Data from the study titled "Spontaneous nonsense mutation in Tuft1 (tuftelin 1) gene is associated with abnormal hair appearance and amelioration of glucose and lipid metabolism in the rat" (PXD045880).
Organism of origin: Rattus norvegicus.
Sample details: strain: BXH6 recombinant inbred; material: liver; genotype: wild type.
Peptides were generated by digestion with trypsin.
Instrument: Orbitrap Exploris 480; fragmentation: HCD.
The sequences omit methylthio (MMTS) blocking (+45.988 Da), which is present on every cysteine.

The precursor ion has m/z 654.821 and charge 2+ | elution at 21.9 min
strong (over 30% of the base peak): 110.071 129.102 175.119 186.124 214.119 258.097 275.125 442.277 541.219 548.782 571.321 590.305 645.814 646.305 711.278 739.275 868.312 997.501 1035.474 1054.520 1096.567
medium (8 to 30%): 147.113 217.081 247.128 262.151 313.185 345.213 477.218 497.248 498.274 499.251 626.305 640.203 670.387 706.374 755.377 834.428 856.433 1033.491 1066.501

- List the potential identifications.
  SEVHTHWSPTK
Match confidence: 99%

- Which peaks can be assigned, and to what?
  110.071 immonium H, 129.102 y1-H2O+, 147.113 y1+, 217.081 b2+, 345.213 y3+, 497.248 y8++, 645.814 precursor-H2O++, 646.305 precursor-NH3++, 755.377 y6+, 856.433 y7+

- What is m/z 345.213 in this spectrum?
  The peak at m/z 345.213 is the ion y3+, which here means the last 3 residues (PTK), charge 1+.

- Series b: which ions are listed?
  b2.

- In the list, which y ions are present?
  y1, y3, y6, y7 and y8.

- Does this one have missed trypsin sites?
  No, none.